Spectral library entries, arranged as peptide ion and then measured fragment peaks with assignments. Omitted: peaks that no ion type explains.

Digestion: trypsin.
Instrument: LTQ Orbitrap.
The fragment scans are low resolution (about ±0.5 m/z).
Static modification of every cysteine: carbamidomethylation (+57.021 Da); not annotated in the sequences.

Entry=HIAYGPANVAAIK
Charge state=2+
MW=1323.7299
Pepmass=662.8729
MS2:
<223.1, 12> [a2]
<251.0, 37> [b2]
<304.1, 16> [b3-H2O]
<322.1, 5> [b3]
<485.1, 11> [b4]
<486.2, 3> [b4 isotope]
<542.1, 10> [b5]
<654.0, 15> [parent-H2O^2+]
<783.3, 13> [y8]
<784.2, 4> [y8 isotope]
<840.4, 29> [y9]
<841.4, 11> [y9 isotope]
<923.4, 3> [b9]
<994.4, 2> [b10]
<1003.3, 26> [y10]
<1004.4, 13> [y10 isotope]
<1065.4, 5> [b11]
<1066.5, 4> [b11 isotope]
<1074.4, 100> [y11]
<1075.4, 55> [y11 isotope]
<1178.5, 5> [b12]
<1179.4, 3> [b12 isotope]
<1187.4, 4> [y12]
//
Match confidence: near certain, 99%